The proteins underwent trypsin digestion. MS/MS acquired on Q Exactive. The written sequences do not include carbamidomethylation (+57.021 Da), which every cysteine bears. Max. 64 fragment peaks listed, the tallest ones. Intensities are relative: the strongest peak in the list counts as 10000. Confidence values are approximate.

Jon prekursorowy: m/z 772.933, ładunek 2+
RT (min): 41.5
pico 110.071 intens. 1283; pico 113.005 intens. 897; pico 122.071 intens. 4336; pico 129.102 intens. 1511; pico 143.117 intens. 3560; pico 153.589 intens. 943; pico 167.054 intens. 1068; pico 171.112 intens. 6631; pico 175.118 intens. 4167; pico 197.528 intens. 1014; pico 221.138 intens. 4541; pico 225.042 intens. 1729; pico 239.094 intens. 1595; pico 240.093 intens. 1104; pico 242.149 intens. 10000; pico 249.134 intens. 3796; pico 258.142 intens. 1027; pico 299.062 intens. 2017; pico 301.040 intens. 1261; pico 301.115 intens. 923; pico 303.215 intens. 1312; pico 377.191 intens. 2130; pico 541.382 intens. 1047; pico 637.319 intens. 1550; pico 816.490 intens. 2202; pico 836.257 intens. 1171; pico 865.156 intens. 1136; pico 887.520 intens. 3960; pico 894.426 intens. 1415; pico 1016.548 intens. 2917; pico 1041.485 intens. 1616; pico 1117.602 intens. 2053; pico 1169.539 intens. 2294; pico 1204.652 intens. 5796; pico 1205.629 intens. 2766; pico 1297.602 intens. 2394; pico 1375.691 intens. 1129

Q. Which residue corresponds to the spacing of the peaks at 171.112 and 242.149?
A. Taking the difference yields 71.037, in agreement with alanine (A), residue mass 71.037.

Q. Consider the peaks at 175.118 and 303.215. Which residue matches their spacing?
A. Spacing 128.097 -> lysine (K), residue mass 128.095.

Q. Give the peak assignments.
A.
y1 175.118
y2 303.215
y7 816.490
y8 887.520
y10 1117.602
y11 1204.652
b2 171.112
b3 242.149
a2 143.117
internal-AVS 258.142

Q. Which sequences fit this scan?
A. AVAVSTEASAIELKR, 0.99

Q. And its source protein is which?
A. 1-deoxy-D-xylulose 5-phosphate reductoisomerase (dxr, A0A0K2GA35), residues 53 to 67.

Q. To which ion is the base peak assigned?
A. The peak at m/z 242.149 comes from b3, that is, the first 3 residues (AVA), charge 1+.

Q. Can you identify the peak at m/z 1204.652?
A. The ion y11 accounts for m/z 1204.652: the last 11 residues (STEASAIELKR), charge 1+.

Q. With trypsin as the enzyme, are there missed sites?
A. It contains 1, located after K14.